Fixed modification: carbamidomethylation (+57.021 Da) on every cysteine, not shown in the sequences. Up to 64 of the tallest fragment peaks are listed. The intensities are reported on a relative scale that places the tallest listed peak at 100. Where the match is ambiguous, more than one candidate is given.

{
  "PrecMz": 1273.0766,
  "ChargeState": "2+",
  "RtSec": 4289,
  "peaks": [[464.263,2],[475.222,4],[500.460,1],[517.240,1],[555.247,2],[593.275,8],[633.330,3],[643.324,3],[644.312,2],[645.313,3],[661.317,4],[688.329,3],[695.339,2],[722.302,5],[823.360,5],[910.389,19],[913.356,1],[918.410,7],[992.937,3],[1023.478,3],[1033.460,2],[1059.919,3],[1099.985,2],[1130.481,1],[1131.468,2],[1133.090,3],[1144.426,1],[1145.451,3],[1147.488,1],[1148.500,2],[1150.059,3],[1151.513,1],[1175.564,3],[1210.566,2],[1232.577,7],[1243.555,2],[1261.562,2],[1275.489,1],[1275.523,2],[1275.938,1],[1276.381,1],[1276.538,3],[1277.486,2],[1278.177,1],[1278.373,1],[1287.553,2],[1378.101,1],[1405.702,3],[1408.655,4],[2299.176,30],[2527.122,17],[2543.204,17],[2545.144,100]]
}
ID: AFQQSVEQDNLFDISTEEESTK, 90%
Modifications: none; Share of listed intensity explained: 56%; Bonds covered: 11 of 21; Protein: Protein RRP5 homolog (PDCD11, A7MB10); Residues: 22-43; Organism: Bos taurus; Observed mass: 2544.139 Da
Ions assigned: 593.28 y5 | 722.30 y6 | 823.36 y7 | 910.39 y8 | 1023.48 y9 | 1099.99 y19^2+ | 475.22 b4 | 661.32 b6 | 918.41 b8 | 1033.46 b9 | 1147.49 b10 | 643.32 b6-18 | 644.31 b6-17 | 1130.48 b10-17 | 1243.56 b11-17 | 633.33 a6 | 2545.14 parent | 1148.50 b10 isotope

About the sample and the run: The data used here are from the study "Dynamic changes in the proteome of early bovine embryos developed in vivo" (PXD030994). The sample analysed here came from Bos taurus. Experimental condition: strain: Holstein (donor dams); material: pooled embryos; setting: developed in vivo; time: blastocyst. Digestion enzyme: trypsin. Instrument of acquisition: timsTOF Pro.